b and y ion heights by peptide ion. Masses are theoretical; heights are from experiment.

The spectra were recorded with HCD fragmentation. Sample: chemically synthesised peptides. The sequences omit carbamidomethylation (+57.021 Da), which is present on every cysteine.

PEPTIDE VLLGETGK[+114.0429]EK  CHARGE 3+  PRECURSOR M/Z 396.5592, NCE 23
147.11	3	y1
213.16	49	b2
259.65	2	y3++
276.16	5	y2
288.16	2	y4++
326.24	4	b3
338.68	9	y5++
383.27	2	b4
403.21	5	y6++
431.72	16	y7++
488.26	100	y8++
512.31	3	b5
518.29	10	y3
544.80	19	y9++
575.31	34	y4
676.36	36	y5
805.41	17	y6
862.43	58	y7
975.51	3	y8

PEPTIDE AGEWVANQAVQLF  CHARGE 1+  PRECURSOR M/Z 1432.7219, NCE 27
166.09	4	y1
258.11	4	b3
407.23	12	y3
444.19	23	b4
543.26	55	b5
614.29	44	b6
705.39	6	y6
728.34	24	b7
819.44	11	y7
856.39	60	b8
927.43	100	b9
1026.50	66	b10
1154.56	33	b11
1267.64	32	b12

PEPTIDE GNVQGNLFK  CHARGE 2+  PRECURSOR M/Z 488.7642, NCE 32
147.11	15	y1
172.07	100	b2
271.14	29	b3
294.18	32	y2
353.70	2	y6++
399.20	2	b4
403.23	4	y7++
407.27	10	y3
521.31	5	y4
578.33	88	y5
706.39	49	y6
805.46	23	y7

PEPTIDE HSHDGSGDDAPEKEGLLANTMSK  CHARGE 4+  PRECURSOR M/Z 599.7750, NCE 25
147.11	6	y1
225.10	3	b2
234.14	3	y2
239.10	6	b4++
267.61	6	b5++
311.12	16	b6++
339.63	6	b7++
382.70	13	y7++
397.15	26	b8++
454.66	52	b9++
473.25	26	y13+++
488.20	6	b14+++
490.18	68	b10++
544.90	10	b16+++
580.28	23	y5
582.60	6	b17+++
596.32	6	y11++
603.23	10	b12++
606.27	6	b18+++
651.31	45	y6
660.85	6	y12++
709.37	100	y13++
744.89	29	y14++
750.66	3	b22+++
753.68	6	y22+++
760.31	13	b15++
764.40	19	y7
802.40	23	y15++
816.85	32	b16++
859.92	6	y16++
873.39	10	b17++
888.43	10	y17++
908.31	6	b9
931.94	6	y18++
934.50	10	y9
960.45	3	y19++
979.35	13	b10
1063.55	6	y10

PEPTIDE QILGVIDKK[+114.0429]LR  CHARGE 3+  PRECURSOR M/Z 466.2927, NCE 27
175.12	3	y1
242.15	5	b2
288.20	4	y2
329.72	8	y4++
355.23	1	b3
387.24	10	y5++
443.78	30	y6++
493.31	25	y7++
521.82	100	y8++
530.34	12	y3
578.36	86	y9++
634.91	6	y10++
658.44	7	y4
773.46	18	y5
886.55	7	y6

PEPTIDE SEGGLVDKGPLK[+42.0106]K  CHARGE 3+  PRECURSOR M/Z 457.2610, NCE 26
147.11	3	y1
217.08	18	b2
274.10	1	b3
317.22	3	y2
356.74	2	y6++
414.25	5	y7++
463.79	10	y8++
520.33	4	y9++
527.36	3	y4
548.84	6	y10++
577.35	100	y11++
584.38	8	y5
641.87	8	y12++
712.47	4	y6
827.50	7	y7
926.57	2	y8

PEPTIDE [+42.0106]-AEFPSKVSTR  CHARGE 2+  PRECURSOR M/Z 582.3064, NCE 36
175.12	9	y1
243.10	44	b2
276.17	2	y2
295.68	3	y5++
339.20	4	y6++
363.20	11	y3
387.73	58	y7++
390.17	4	b3
461.26	23	y8++
462.27	17	y4
525.78	2	y9++
590.36	11	y5
677.39	25	y6
774.45	100	y7
921.52	9	y8
1050.56	1	y9

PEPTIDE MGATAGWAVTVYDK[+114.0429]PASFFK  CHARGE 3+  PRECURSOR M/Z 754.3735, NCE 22
147.11	5	y1
189.07	21	b2
260.11	28	b3
294.18	5	y2
361.15	19	b4
432.19	14	b5
469.76	6	y7++
489.21	6	b6
528.28	4	y4
608.80	17	y9++
658.34	5	y10++
675.29	7	b7
696.37	23	y6
708.86	13	y11++
758.40	4	y12++
793.91	21	y13++
845.40	5	b9
886.95	26	y14++
915.46	100	y15++
938.51	8	y7
950.98	58	y16++
1001.51	54	y17++
1037.03	27	y18++
1053.54	11	y8
1065.54	59	y19++
1216.60	24	y9
1416.72	7	y11

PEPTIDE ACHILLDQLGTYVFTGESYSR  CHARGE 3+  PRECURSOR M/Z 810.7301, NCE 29
175.12	8	y1
369.13	8	b3
425.21	6	y3
476.24	8	b8++
482.22	13	b4
512.25	16	y4
532.78	5	b9++
595.30	13	b5
611.82	5	b11++
641.29	10	y5
698.31	48	y6
708.39	13	b6
799.36	49	y7
823.41	13	b7
946.43	100	y8
951.47	27	b8
1045.49	41	y9
1064.56	9	b9
1121.58	8	b10
1208.56	12	y10
1222.62	7	b11
1366.63	10	y12

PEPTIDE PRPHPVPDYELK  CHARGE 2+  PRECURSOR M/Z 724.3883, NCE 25
147.11	51	y1
254.16	49	b2
260.20	100	y2
389.24	7	y3
488.27	29	b4
530.27	4	b9++
552.30	69	y4
594.79	85	b10++
651.34	69	b11++
675.86	6	y11++
684.39	65	b6
764.38	57	y6
896.47	82	b8
960.50	27	y8
1059.54	6	b9
1188.58	74	b10
1194.62	42	y10
1301.66	29	b11

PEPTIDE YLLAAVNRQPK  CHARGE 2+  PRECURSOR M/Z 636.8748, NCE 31
147.11	27	y1
244.17	40	y2
277.15	100	b2
372.22	2	y3
390.24	33	b3
406.74	13	y7++
442.26	24	y8++
461.28	11	b4
498.80	76	y9++
528.33	4	y4
532.31	4	b5
555.34	29	y10++
642.37	29	y5
741.44	40	y6
812.47	64	y7
883.51	80	y8
901.53	7	b8
996.59	62	y9
1029.58	20	b9

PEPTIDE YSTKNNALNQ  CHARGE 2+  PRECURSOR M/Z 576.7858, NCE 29
147.08	90	y1
251.10	16	b2
261.12	100	y2
354.67	3	b6++
374.20	7	y3
390.19	14	b7++
445.24	2	y4
446.73	6	b8++
480.25	3	b4
503.75	9	b9++
594.29	5	b5
673.33	2	y6
708.33	7	b6
779.37	38	b7
801.42	7	y7
892.45	50	b8
902.47	12	y8
989.50	16	y9
1006.50	23	b9

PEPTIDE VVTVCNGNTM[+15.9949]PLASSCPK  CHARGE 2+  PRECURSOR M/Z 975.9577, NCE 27
199.14	13	b2
244.17	25	y2
300.19	28	b3
404.20	7	y3
491.23	13	y4
578.26	44	y5
649.30	23	y6
776.83	17	y14++
826.37	6	y15++
859.43	100	y8
876.89	13	y16++
926.42	4	y17++
945.45	4	b9
1006.47	17	y9
1092.48	4	b10
1107.52	15	y10
1221.56	11	y11
1278.58	23	y12
1392.62	24	y13
1552.66	38	y14

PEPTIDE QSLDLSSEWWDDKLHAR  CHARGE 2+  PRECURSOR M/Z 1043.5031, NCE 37
175.12	43	y1
216.10	30	b2
246.16	29	y2
329.18	13	b3
383.21	38	y3
444.21	20	b4
496.30	25	y4
557.29	4	b5
624.39	100	y5
739.42	64	y6
854.45	34	y7
956.45	4	b16++
1040.53	35	y8
1226.61	26	y9
1442.68	15	y11
1529.71	14	y12